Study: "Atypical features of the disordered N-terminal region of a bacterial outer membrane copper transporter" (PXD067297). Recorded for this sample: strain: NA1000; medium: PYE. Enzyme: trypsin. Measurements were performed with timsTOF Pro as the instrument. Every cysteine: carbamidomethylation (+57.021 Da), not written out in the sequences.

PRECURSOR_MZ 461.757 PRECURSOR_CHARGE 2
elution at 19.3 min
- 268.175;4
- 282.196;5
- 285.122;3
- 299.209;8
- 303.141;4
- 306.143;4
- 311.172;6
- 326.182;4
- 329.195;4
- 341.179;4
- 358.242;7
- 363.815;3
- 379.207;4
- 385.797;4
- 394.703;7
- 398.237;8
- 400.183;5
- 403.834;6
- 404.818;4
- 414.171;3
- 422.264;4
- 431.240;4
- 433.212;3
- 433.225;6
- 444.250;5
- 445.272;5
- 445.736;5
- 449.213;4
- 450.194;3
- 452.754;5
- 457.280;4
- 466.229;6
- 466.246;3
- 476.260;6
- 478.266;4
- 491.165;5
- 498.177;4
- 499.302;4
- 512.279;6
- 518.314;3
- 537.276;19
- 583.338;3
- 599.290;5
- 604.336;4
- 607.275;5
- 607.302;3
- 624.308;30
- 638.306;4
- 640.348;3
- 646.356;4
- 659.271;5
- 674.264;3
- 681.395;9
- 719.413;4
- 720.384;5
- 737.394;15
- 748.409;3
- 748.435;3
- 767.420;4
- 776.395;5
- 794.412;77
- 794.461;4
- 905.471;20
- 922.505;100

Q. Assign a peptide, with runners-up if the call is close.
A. KGISAFSGR
Confidence: 99%

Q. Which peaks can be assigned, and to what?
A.
- y4, 466.25
- y5, 537.28
- y6, 624.31
- y7, 737.39
- y8, 794.41
- b3, 299.21
- b5, 457.28
- b6, 604.34
- b8, 748.41
- y4-NH3, 449.21
- y6-NH3, 607.28
- y8-H2O, 776.40
- precursor-H2O 2+, 452.75
- precursor, 922.51
- SAF internal, 306.14

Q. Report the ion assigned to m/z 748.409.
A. What appears at m/z 748.409 is b8, namely the first 8 residues (KGISAFSG), charge 1+.

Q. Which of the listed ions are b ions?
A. b3, b5, b6 and b8.

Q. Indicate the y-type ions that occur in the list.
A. y4, y5, y6, y7 and y8.